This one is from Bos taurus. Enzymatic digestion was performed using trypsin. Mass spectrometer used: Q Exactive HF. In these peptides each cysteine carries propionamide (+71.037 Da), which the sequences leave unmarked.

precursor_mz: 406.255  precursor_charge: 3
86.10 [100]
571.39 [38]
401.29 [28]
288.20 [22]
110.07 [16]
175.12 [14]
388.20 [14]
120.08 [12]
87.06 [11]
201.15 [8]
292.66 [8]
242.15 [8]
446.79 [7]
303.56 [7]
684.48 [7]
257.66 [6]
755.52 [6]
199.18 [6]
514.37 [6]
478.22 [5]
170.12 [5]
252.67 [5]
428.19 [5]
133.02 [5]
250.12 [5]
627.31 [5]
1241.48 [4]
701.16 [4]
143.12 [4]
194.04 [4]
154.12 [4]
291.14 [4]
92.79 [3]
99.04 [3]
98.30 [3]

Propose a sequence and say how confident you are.
NPIHAIGLLIR
Certainty: almost certain, 99%

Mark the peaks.
y1 (175.12) | y2 (288.20) | y3 (401.29) | y3²⁺ (201.15) | y4 (514.37) | y5 (571.39) | y6 (684.48) | y7 (755.52) | y8²⁺ (446.79) | a1 (87.06) | imm(L/I) (86.10) | imm(H) (110.07)

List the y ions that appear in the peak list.
y1, y2, y3, y4, y5, y6, y7 and y8.

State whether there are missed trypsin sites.
No, none.

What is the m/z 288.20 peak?
That's y2 at m/z 288.20, in other words the last 2 residues (IR), charge 1+.

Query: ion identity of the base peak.
The ion at m/z 86.10 is imm(L/I), corresponding to the immonium ion of leucine or isoleucine.